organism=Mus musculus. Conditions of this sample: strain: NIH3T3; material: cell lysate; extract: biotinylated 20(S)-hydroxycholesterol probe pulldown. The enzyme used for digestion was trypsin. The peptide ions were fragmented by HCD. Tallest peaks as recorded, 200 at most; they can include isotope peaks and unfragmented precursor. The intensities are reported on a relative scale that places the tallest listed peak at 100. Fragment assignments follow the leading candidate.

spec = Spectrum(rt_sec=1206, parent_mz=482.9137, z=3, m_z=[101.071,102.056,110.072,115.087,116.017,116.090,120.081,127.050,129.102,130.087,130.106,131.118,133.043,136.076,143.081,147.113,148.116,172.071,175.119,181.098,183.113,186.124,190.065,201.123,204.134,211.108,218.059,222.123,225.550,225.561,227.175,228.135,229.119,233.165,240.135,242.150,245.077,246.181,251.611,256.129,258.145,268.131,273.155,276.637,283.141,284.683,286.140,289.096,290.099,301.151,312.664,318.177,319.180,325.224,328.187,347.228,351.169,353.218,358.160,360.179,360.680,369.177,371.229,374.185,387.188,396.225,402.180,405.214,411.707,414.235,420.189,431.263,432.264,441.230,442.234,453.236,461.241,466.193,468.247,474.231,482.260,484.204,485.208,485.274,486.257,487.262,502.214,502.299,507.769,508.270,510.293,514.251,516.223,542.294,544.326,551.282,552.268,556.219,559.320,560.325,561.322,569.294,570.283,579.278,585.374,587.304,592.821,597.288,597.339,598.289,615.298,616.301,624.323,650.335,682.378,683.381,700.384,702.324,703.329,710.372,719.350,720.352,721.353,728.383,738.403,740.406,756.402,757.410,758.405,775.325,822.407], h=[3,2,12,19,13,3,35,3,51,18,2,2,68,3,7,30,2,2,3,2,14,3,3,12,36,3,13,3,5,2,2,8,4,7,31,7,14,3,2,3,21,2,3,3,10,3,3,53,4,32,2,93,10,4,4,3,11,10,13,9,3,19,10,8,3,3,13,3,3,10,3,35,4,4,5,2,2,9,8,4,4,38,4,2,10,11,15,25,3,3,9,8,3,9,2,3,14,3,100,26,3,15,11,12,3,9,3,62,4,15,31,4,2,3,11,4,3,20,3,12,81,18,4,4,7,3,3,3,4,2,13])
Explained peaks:
147.113 → y1 +K
204.134 → y2 +G
318.177 → y3 +N
431.263 → y4 +I
502.299 → y5 +A
559.320 → y6 +G
719.350 → y7 +C[Carbamidomethyl]
360.179 → y7++
258.145 → b2 +EK
387.188 → b3 +E
502.214 → b4 +D
251.611 → b4++
615.298 → b5 +L
728.383 → b6 +L
129.102 → y1-H2O
130.087 → y1-NH3
186.124 → y2-H2O
301.151 → y3-NH3
414.235 → y4-NH3
485.274 → y5-NH3
542.294 → y6-NH3
702.324 → y7-NH3
650.335 → y12-H2O++
240.135 → b2-H2O
369.177 → b3-H2O
597.288 → b5-H2O
710.372 → b6-H2O
102.056 → a1
587.304 → a5
700.384 → a6
172.071 → internal-NG
190.065 → internal-C[Carbamidomethyl]G-CO
201.123 → internal-DL-CO
218.059 → internal-C[Carbamidomethyl]G
227.175 → internal-LL
228.135 → internal-IN
229.119 → internal-DL
242.150 → internal-GAI
245.077 → internal-ED
289.096 → internal-C[Carbamidomethyl]GA
358.160 → internal-EDL
402.180 → internal-LC[Carbamidomethyl]GA
486.257 → internal-KEDL
133.043 → Imm-C(cam)
130.106 → y1-H2O isotope
148.116 → y1 isotope
290.099 → internal-C[Carbamidomethyl]GA isotope
319.180 → y3 isotope
360.680 → y7++ isotope
432.264 → y4 isotope
560.325 → y6 isotope
598.289 → b5-H2O isotope
616.301 → b5 isotope
703.329 → y7-NH3 isotope
720.352 → y7 isotope
721.353 → y7 2nd isotope
Proposed sequence: EKEDLLC[Carbamidomethyl]GAINGK (confidence 99%)
Chemical formula: C60H103N17O22S
Monoisotopic mass: 1445.7184 Da
Mass error: +0.6 ppm
Intensity explained: 70%
Backbone bonds with an ion: 11 of 12
Source protein: Cation-independent mannose-6-phosphate receptor (Igf2r, Q07113)
Protein positions: 464-476
Observed mass: 1445.719 Da